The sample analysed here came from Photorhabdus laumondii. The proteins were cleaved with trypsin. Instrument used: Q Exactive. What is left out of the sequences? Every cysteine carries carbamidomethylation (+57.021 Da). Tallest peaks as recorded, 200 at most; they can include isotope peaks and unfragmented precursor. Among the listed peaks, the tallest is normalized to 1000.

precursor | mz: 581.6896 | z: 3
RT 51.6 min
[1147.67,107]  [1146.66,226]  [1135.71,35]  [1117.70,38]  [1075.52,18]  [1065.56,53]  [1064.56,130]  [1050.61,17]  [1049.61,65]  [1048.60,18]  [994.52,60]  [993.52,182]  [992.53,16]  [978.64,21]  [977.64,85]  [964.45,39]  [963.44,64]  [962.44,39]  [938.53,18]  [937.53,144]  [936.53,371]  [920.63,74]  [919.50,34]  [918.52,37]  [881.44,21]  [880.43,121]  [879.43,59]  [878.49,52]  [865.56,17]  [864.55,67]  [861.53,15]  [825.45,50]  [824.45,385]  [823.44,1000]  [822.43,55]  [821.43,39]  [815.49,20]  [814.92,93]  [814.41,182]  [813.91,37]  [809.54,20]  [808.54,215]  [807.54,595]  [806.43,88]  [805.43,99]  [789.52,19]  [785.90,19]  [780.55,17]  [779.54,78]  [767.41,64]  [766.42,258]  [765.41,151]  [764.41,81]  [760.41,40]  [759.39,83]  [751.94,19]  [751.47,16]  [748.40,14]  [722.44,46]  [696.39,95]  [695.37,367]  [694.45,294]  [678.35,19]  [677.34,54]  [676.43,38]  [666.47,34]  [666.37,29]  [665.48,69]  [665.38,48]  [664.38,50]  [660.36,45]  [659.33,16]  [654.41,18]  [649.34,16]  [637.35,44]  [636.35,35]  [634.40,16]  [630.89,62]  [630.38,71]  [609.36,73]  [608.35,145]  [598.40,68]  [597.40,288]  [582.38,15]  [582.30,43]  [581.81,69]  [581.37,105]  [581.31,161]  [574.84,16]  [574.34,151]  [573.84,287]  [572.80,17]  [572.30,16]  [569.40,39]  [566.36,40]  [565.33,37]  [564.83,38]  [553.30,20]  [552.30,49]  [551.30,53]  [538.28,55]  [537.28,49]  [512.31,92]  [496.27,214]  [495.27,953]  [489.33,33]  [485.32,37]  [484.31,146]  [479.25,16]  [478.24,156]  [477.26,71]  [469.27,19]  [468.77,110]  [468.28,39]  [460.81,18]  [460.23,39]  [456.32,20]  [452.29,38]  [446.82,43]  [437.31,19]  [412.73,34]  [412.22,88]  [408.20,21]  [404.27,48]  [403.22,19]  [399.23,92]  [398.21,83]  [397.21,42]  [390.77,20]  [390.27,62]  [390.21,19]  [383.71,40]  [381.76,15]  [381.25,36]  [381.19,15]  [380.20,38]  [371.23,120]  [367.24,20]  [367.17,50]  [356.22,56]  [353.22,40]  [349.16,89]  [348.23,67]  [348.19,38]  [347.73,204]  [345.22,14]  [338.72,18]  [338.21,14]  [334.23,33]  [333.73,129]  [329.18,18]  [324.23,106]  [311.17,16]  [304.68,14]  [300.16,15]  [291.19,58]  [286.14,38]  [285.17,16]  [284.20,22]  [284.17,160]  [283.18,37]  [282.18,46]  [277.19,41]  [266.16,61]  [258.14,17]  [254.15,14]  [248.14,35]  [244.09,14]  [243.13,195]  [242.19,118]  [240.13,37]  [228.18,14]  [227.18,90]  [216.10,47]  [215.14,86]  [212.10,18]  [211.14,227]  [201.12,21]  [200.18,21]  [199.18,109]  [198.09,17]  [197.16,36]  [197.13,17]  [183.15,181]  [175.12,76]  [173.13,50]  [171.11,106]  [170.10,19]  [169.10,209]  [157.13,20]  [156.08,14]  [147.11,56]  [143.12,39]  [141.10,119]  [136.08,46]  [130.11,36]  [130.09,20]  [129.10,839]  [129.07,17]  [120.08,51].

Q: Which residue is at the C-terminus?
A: Lysine, symbol K.

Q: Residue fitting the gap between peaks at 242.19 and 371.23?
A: The difference is 129.04, which corresponds to glutamate (E), residue mass 129.04.

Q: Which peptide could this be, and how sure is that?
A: {"IKELLPLLGASLPNHK": "confident"}

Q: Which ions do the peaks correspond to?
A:
147.11 → y1
284.17 → y2
398.21 → y3
495.27 → y4
248.14 → y4++
608.35 → y5
304.68 → y5++
348.19 → y6++
766.42 → y7
383.71 → y7++
823.44 → y8
412.22 → y8++
936.53 → y9
468.77 → y9++
1049.61 → y10
1146.66 → y11
573.84 → y11++
630.38 → y12++
815.49 → y15++
242.19 → b2
371.23 → b3
484.31 → b4
597.40 → b5
694.45 → b6
347.73 → b6++
807.54 → b7
404.27 → b7++
460.81 → b8++
977.64 → b9
489.33 → b9++
1135.71 → b11
129.10 → y1-H2O
130.09 → y1-NH3
266.16 → y2-H2O
380.20 → y3-H2O
381.19 → y3-NH3
477.26 → y4-H2O
478.24 → y4-NH3
805.43 → y8-H2O
403.22 → y8-H2O++
918.52 → y9-H2O
919.50 → y9-NH3
564.83 → y11-H2O++
353.22 → b3-H2O
338.72 → b6-H2O++
789.52 → b7-H2O
1117.70 → b11-H2O
456.32 → a4
569.40 → a5
779.54 → a7
129.07 → int(GA)
143.12 → int(LG-CO)
171.11 → int(LG)
173.13 → int(SL-CO)
183.15 → int(LP-CO)
198.09 → int(GAS-H2O)
199.18 → int(LL-CO)
201.12 → int(SL)
211.14 → int(LP)
212.10 → int(PN)
215.14 → int(EL-CO)
216.10 → int(GAS)
227.18 → int(LL)
240.13 → int(KE-H2O)
243.13 → int(EL)
258.14 → int(KE)
284.20 → int(LLG)
324.23 → int(LLP)
329.18 → int(LGAS)
338.21 → int(ELL-H2O)
349.16 → int(PNH)
356.22 → int(ELL)
381.25 → int(PLLG)
437.31 → int(LLPL)
452.29 → int(PLLGA)
130.11 → y1-H2O M+1
200.18 → int(LL-CO) M+1
228.18 → int(LL) M+1
285.17 → y2 M+1
348.23 → b6++ M+1
412.73 → y8++ M+1
469.27 → y9++ M+1
479.25 → y4-NH3 M+1
485.32 → b4 M+1
496.27 → y4 M+1
565.33 → y11-H2O++ M+1
574.34 → y11++ M+1
574.84 → y11++ M+2
598.40 → b5 M+1
609.36 → y5 M+1
630.89 → y12++ M+1
767.41 → y7 M+1
780.55 → a7 M+1
806.43 → y8-H2O M+1
808.54 → b7 M+1
809.54 → b7 M+2
824.45 → y8 M+1
825.45 → y8 M+2
937.53 → y9 M+1
938.53 → y9 M+2
978.64 → b9 M+1
1050.61 → y10 M+1
1147.67 → y11 M+1

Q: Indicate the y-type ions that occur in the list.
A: y1, y2, y3, y4, y5, y6, y7, y8, y9, y10, y11, y12 and y15.

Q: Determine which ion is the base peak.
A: Assignment for m/z 823.44: y8, i.e. the last 8 residues (GASLPNHK), charge 1+.

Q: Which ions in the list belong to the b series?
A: b2, b3, b4, b5, b6, b7, b8, b9 and b11.